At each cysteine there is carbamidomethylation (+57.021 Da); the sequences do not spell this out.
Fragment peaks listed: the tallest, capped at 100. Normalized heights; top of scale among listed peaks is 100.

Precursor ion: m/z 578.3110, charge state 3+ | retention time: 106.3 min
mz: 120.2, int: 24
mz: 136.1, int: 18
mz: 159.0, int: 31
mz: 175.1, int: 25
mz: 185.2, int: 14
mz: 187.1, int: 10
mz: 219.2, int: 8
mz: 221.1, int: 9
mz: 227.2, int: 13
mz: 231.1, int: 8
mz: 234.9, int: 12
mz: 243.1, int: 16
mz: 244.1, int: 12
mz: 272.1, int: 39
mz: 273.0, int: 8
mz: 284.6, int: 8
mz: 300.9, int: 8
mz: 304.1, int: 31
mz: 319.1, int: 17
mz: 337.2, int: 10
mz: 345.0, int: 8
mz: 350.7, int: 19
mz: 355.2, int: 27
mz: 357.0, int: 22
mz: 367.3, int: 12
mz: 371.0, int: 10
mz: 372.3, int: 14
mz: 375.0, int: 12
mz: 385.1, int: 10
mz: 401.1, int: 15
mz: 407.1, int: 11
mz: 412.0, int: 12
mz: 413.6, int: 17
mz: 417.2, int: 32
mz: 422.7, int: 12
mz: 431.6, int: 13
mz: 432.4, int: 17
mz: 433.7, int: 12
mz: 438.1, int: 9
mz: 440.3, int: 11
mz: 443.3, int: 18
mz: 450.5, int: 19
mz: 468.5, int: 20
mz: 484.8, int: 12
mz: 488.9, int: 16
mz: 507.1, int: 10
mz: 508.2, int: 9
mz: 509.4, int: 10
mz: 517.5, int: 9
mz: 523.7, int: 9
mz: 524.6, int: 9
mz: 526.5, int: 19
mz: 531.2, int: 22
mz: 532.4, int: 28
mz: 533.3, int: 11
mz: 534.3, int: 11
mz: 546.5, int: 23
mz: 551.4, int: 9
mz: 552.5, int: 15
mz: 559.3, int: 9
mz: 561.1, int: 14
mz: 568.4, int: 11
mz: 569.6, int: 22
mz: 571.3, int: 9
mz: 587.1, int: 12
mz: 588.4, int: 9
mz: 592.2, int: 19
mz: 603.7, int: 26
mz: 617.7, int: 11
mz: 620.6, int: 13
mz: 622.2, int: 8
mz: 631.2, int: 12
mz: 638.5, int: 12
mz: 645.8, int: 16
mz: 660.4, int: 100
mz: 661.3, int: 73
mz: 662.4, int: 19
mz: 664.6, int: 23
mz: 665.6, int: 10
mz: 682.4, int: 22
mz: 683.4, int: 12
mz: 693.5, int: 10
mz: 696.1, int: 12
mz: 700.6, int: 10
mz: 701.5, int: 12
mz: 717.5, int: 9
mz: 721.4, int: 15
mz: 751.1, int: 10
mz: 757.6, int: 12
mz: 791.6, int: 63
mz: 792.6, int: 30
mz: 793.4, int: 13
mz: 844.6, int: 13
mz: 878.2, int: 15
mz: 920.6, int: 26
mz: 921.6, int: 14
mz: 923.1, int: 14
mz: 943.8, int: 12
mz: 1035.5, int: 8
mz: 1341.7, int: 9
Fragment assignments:
ion	m/z
b2	159.0
y1	175.1
b3	272.1
y2	304.1
b4-18	367.3
b4	385.1
y3	417.2
y9(2+)	517.5
y4	532.4
y4 isotope	533.3
y6	660.4
b7-18	682.4
b7-18 isotope	683.4
y7	791.6
y7 isotope	792.6
y8	920.6
y8 isotope	921.6
ID: TGLITTLIEMGADIER, 99%
PTMs: none | Molecular formula: C74H129N19O26S | Precursor error: +2.0 ppm | Matched intensity: 30% | Backbone bonds with an ion: 11 of 15 | From protein: 3-phosphoshikimate 1-carboxyvinyltransferase (aroA, B7KZL6) | Residues: 279-294 | Residues the ladder does not order: T1-G2, T5-L7, G11-A12

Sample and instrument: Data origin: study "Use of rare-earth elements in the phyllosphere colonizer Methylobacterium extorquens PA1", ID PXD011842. Taxonomy: Methylorubrum extorquens PA1. The sample: strain: PA1; material: bacterial cells. The proteins underwent trypsin digestion. Mass spectrometer Orbitrap Fusion, fragmentation HCD. Fragments were measured at unit resolution, so match them within 0.5 m/z.